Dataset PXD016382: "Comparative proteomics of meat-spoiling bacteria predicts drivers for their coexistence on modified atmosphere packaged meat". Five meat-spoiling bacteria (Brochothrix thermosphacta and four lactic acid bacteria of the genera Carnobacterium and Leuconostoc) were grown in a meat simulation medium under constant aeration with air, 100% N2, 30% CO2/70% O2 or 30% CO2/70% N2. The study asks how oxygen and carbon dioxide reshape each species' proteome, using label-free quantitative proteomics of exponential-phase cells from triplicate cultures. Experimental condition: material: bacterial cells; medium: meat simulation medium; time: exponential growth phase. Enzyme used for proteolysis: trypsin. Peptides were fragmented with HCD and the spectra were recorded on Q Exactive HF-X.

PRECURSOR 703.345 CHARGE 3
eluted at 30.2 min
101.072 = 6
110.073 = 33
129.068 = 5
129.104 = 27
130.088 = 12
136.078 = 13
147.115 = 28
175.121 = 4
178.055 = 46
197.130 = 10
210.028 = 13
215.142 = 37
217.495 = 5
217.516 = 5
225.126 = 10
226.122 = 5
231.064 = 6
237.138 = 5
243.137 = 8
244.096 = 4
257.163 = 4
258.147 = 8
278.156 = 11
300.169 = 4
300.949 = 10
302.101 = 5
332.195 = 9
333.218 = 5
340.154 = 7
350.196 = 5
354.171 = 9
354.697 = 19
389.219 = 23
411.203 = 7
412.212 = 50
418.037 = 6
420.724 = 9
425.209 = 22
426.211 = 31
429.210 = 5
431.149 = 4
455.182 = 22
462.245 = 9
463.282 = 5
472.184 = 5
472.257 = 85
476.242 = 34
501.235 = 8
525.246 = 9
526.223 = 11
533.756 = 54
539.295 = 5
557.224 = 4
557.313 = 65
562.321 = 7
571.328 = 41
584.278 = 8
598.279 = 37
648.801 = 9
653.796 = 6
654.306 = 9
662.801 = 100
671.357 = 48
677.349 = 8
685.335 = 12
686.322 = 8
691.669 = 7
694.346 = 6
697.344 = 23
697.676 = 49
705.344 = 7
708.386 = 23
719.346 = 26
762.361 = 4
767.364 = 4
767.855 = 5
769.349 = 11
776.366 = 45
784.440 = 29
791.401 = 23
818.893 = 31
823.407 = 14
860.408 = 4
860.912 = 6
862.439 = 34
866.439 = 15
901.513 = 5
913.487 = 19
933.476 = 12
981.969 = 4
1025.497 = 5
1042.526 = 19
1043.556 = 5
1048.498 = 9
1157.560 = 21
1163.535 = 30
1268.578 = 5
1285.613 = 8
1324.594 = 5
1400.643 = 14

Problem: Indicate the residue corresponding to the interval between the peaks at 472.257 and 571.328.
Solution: The gap comes to 99.071. The residue that fits is valine (V), residue mass 99.068.

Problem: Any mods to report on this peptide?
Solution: No, none to report.

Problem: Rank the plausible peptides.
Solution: RLSDVHDQDEEINPAGGQK
Estimated confidence: very high, 99%

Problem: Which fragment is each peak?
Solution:
* 101.072 = Imm-Q
* 110.073 = Imm-H
* 129.068 = internal AG
* 129.104 = y1-H2O
* 130.088 = y1-NH3
* 147.115 = y1
* 215.142 = internal EI-CO
* 225.126 = internal EI-H2O
* 226.122 = internal PAG
* 237.138 = internal VH
* 243.137 = internal EI
* 244.096 = internal DQ
* 257.163 = y2-H2O
* 258.147 = y2-NH3
* 332.195 = y3
* 354.697 = b6++
* 389.219 = y4
* 411.203 = internal PAGGQ
* 412.212 = b7++
* 472.257 = b4
* 476.242 = b8++
* 525.246 = b9-NH3++
* 533.756 = b9++
* 557.313 = y6
* 571.328 = b5
* 598.279 = b10++
* 653.796 = b11-H2O++
* 662.801 = b11++
* 671.357 = y7
* 697.344 = precursor-H2O+++
* 697.676 = precursor-NH3+++
* 708.386 = b6
* 719.346 = b12++
* 767.364 = b13-H2O++
* 767.855 = b13-NH3++
* 769.349 = y14++
* 776.366 = b13++
* 784.440 = y8
* 818.893 = y15++
* 823.407 = b7
* 860.408 = b15++
* 860.912 = b15++ isotope
* 913.487 = y9
* 933.476 = b8-H2O
* 1025.497 = y10-NH3
* 1042.526 = y10
* 1048.498 = b9-H2O
* 1157.560 = y11
* 1268.578 = y12-NH3
* 1285.613 = y12
* 1324.594 = b11
* 1400.643 = y13

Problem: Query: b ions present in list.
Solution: b4, b5, b6, b7, b8, b9, b10, b11, b12, b13 and b15.

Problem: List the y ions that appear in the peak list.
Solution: y1, y3, y4, y6, y7, y8, y9, y10, y11, y12, y13, y14 and y15.